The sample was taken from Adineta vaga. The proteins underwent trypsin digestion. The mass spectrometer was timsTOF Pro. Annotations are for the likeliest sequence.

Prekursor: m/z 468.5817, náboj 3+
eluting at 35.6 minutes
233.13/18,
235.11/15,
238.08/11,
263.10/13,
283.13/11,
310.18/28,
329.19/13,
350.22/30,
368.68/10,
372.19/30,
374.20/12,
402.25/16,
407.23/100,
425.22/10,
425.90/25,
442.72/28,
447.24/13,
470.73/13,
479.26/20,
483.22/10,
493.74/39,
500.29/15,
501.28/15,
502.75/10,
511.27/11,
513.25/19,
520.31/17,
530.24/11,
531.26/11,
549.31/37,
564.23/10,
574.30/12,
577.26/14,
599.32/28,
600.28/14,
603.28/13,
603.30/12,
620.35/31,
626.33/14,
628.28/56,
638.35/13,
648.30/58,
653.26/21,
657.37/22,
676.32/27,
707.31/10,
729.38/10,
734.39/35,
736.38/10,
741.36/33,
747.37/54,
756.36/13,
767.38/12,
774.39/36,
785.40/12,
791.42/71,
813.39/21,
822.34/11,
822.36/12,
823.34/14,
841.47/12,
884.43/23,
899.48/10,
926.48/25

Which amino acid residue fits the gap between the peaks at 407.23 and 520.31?
With a residue mass of 113.08, leucine or isoleucine (L/I) matches the gap of 113.08.

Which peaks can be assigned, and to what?
y2: 310.18
y3: 407.23
y4: 520.31
y5: 657.37
y5^2: 329.19
y9^2: 574.30
y10^2: 638.35
y10^3: 425.90
b4: 372.19
b6: 648.30
b7: 747.37
b8: 884.43
b8^2: 442.72
VHI internal: 350.22
EVHI internal: 479.26
HIPY internal: 511.27
FEVH internal: 513.25

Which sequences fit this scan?
AGKDFEVHIPYK 0.99